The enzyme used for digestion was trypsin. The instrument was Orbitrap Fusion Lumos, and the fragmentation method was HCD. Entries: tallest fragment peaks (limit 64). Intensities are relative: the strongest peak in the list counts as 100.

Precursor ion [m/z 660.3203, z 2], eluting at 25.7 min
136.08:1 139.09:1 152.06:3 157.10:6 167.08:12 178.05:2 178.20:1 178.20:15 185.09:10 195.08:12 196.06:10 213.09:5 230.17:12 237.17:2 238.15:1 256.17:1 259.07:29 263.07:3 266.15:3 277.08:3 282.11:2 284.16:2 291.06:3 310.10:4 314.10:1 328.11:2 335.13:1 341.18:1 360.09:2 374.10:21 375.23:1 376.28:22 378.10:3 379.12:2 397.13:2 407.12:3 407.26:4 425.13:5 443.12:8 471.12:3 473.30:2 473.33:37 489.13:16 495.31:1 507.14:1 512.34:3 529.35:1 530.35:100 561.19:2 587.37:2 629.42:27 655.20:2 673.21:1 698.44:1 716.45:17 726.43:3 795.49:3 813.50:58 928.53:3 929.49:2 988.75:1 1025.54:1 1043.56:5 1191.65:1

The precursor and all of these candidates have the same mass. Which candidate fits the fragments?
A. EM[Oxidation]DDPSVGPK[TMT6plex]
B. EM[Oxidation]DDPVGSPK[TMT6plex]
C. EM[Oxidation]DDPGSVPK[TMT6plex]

Choice A, EM[Oxidation]DDPSVGPK[TMT6plex]. b and y ions matched: 11 for A, 9 for B and 9 for C.

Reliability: 99%
Peak labels:
  530.35 y3
  813.50 y6
  473.33 y2
  259.07 b2-H2O
  629.42 y4
  376.28 y1
  374.10 b3-H2O
  716.45 y5
  489.13 b4-H2O
  167.08 int. PS-H2O
  230.17 cleaved tag
  185.09 int. PS
  157.10 int. VG
  1043.56 y8
  213.09 b2-CH4SO
  407.26 y6++
  512.34 y3-H2O
  266.15 int. PSV-H2O
  277.08 b2
  378.10 int. M[Oxidation]DD
  263.07 int. M[Oxidation]D
  795.49 y6-H2O
  928.53 y7
  284.16 int. PSV
  328.11 b3-CH4SO
  698.44 y5-H2O
  341.18 int. PSVG
  673.21 b6-H2O
  507.14 b4
  1025.54 y8-H2O